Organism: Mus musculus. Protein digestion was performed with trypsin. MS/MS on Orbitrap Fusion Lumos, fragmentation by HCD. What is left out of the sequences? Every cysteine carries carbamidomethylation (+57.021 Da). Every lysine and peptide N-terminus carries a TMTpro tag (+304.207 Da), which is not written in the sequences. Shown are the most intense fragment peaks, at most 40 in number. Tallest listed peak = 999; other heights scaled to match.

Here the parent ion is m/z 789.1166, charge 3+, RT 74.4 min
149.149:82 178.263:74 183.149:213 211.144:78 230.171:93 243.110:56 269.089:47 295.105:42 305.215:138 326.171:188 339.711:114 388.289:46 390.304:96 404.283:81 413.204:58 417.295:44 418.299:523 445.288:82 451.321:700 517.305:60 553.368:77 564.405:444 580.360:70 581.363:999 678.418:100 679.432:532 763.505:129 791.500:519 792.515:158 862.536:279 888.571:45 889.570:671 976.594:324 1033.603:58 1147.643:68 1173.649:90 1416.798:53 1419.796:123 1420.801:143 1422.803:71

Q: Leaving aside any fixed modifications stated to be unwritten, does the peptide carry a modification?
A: The answer is no.

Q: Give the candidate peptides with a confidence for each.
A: {"LYPIANGNNQSPIDIK": "near certain, 99%"}

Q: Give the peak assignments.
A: 581.363: b2, 451.321: y1, 889.570: y5, 679.432: y3, 418.299: b1, 791.500: b4, 564.405: y2, 862.536: b5, 183.149: int(PI-28), 326.171: int(PID), 792.515: y4, 305.215: intact tag, 763.505: a4, 678.418: b3, 390.304: a1, 445.288: y5^2, 211.144: int(PI), 553.368: a2, 1147.643: b8, 413.204: int(SPID), 1033.603: b7, 243.110: int(NQ)